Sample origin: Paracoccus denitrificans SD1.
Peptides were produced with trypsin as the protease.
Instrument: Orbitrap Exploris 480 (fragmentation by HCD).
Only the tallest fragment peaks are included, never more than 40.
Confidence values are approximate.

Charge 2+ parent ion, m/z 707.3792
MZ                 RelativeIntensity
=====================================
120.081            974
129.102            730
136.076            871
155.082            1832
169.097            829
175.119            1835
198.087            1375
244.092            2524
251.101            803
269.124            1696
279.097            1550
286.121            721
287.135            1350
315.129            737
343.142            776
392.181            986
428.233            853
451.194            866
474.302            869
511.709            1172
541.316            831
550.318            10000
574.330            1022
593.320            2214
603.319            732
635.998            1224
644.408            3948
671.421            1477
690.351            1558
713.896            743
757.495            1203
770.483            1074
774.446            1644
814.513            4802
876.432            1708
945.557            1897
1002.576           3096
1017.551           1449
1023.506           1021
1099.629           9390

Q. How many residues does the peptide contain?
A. Its length is 15 residues.

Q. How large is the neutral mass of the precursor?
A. It is 1412.744 Da, since (m/z − 1.00728) × 2 gives that value.

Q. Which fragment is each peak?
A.
175.119	y1
474.302	y4
644.408	y6
757.495	y7
814.513	y8
945.557	y9
1002.576	y10
1099.629	y11
550.318	y11++
244.092	b3
315.129	b4
541.316	y11-H2O++
451.194	b6-H2O
287.135	a4
155.082	int(PG)
169.097	int(AP)
286.121	int(PGM)
343.142	int(PGMG)

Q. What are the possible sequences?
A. EGGAPGMGLGLSIVR
Posterior probability: 0.99
Likely interfering peptide: DYLFWSGGGGTVR [z=2] - b2 279.097, b3 392.181, y7 603.319, y8 690.351, y9 876.432, y10 1023.506